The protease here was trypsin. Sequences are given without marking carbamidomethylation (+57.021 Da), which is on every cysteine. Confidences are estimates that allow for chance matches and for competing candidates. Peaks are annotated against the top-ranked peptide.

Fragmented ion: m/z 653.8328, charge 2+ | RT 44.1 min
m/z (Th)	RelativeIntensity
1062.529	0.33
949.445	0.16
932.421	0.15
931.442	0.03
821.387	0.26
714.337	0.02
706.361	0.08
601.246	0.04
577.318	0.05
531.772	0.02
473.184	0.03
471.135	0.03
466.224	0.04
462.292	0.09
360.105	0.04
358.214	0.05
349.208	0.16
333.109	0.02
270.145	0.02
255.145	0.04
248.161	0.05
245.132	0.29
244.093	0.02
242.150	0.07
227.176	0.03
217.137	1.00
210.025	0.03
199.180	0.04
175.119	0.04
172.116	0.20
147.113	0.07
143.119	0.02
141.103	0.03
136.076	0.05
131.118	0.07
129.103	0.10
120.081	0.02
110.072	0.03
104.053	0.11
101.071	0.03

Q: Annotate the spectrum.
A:
mz,ion
101.071,immonium Q
104.053,immonium M
129.103,y1-H2O
147.113,y1
199.180,internal-IL-CO
217.137,a2
227.176,internal-IL
242.150,internal-LQ
244.093,internal-QD
245.132,b2
248.161,y2
349.208,y3
358.214,b3
360.105,internal-DED
462.292,y4
466.224,y8-H2O++
473.184,internal-DEDI
531.772,y9++
577.318,y5
706.361,y6
821.387,y7
931.442,y8-H2O
932.421,y8-NH3
949.445,y8
1062.529,y9

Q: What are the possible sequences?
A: MILQDEDITTK
Estimated confidence: very high, 99%

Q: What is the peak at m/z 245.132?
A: The peak at m/z 245.132 is assigned to b2, which represents the first 2 residues (MI), charge 1+.